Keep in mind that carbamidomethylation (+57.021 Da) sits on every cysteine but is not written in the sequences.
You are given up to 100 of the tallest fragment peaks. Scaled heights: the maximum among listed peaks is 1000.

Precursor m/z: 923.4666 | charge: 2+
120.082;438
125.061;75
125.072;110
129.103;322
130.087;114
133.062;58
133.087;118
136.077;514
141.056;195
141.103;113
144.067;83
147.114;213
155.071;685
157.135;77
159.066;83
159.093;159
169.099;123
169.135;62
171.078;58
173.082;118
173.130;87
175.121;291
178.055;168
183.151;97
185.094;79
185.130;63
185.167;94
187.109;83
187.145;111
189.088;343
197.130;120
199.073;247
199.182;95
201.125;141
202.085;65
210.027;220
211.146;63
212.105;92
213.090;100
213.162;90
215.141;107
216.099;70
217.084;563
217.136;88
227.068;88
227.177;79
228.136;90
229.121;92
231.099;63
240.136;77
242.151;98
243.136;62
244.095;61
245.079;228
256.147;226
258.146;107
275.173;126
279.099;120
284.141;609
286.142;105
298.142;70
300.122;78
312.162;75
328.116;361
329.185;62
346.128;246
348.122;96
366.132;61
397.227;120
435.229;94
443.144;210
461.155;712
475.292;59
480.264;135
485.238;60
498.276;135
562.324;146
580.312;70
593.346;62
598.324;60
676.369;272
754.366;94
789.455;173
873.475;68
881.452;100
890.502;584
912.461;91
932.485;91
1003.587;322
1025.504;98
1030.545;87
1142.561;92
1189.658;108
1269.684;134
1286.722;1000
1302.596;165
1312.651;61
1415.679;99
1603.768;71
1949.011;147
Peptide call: DTEDVPWITLNSSIQK - near certain
Elemental formula: C81H128N20O29 | Intensity explained: 43% | Backbone bonds with an ion: 13 of 15 | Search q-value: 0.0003 | Protein: Breast cancer type 1 susceptibility protein (BRCA1, P38398) | Protein's organism: Homo sapiens | Measured neutral mass: 1844.919 Da | Residues whose order the peaks leave open: D1-T2, S13-I14
Ion assignments:
y11 1286.722
b4 461.155
y8 890.502
b2 217.084
b3-H2O 328.116
a2 189.088
y1-H2O 129.103
y9 1003.587
y6 676.369
b2-H2O 199.073
b3 346.128
y1 147.114
b4-H2O 443.144
y7 789.455
imm W 159.093
y5 562.324
internal-PWIT 498.276
y11-NH3 1269.684
y2 275.173
internal-PWI 397.227
y1-NH3 130.087
y10 1189.658
y2-NH3 258.146
y8-NH3 873.475
internal-TLN 329.185
y4 475.292

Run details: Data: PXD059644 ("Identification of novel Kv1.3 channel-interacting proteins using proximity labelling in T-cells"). Sample source (organism): Homo sapiens. Sample conditions: strain: Jurkat clone E6-1; material: cells; medium: RPMI-1640 with 10% FBS. Peptides were produced with trypsin as the protease. Run on Q Exactive. Note that fragments of known charge are reported as if singly charged.